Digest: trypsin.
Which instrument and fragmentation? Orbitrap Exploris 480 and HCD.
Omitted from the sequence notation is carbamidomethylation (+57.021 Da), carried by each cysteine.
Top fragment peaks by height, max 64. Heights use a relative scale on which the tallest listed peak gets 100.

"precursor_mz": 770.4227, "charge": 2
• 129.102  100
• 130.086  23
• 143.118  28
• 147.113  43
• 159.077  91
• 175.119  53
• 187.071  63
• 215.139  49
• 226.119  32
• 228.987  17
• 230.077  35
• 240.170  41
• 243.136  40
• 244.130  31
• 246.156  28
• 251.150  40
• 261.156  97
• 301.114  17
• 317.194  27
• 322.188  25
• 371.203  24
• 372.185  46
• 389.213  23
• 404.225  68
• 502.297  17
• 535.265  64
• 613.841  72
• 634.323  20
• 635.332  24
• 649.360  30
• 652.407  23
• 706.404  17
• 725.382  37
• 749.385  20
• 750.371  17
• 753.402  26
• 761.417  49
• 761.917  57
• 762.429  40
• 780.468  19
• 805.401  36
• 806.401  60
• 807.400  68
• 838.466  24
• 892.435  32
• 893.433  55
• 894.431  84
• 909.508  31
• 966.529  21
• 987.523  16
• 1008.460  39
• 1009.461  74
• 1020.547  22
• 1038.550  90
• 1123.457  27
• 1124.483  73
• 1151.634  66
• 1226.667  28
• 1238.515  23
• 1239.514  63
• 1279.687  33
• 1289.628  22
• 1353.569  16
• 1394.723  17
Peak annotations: y1-18 (129.102) | y1-17 (130.086) | y1 (147.113) | a2 (215.139) | b2 (243.136) | y2-17 (244.130) | y2 (261.156) | y3-18 (371.203) | y3-17 (372.185) | y3 (389.213) | y4 (502.297) | y10^2 (613.841) | y11^2 (649.360) | b6 (652.407) | internal PK[Methyl]VQEE (725.382) | precursor-18^2 (761.417) | precursor-17^2 (761.917) | b7 (780.468) | b8 (909.508) | y8 (987.523) | b9-18 (1020.547) | b9 (1038.550) | b10 (1151.634) | y10 (1226.667) | b11 (1279.687)
Peptide: ELAPK[Methyl]VQEEIQNK (0.85)
Formula: C67H114N18O23 | Monoisotopic mass: 1538.8304 Da | Intensity explained: 41% | Neutral mass: 1538.831 Da